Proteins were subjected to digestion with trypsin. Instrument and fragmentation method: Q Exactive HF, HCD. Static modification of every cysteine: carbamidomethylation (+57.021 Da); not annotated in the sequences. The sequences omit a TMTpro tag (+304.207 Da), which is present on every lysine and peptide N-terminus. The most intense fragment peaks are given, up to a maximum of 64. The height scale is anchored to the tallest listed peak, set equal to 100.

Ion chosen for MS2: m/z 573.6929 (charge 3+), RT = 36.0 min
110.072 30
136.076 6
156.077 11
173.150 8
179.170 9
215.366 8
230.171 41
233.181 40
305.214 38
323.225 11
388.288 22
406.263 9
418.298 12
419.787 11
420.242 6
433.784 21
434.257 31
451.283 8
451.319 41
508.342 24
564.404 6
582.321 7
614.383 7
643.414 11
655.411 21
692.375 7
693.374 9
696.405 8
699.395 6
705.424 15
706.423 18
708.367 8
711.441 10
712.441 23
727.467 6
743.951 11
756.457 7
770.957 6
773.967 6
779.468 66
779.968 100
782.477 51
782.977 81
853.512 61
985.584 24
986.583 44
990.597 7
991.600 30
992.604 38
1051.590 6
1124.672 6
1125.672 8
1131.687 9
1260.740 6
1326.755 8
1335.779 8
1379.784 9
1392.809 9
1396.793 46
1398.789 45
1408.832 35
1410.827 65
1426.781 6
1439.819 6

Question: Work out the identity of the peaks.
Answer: y(1) +K 451.32 | y(2) +G 508.34 | y(3) +F 655.41 | y(4) +T 756.46 | y(5) +P 853.51 | y(6)(2+) +K 643.41 | b(1) +E 434.26 | b(2)(2+) +K 433.78 | a(1) 406.26 | intact tag 305.21

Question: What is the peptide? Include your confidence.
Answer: EKPTFGK
Match confidence: 0.99

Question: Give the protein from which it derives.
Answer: Kinetochore protein NDC80 homolog (NDC80, O14777), residues 36 to 42.

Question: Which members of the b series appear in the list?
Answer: b1 and b2.

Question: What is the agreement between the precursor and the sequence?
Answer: The m/z should be 573.6922 in theory, so the error is +1.2 ppm.

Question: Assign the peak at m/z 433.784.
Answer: Assignment for m/z 433.784: b(2)(2+), i.e. the first 2 residues (EK), charge 2+.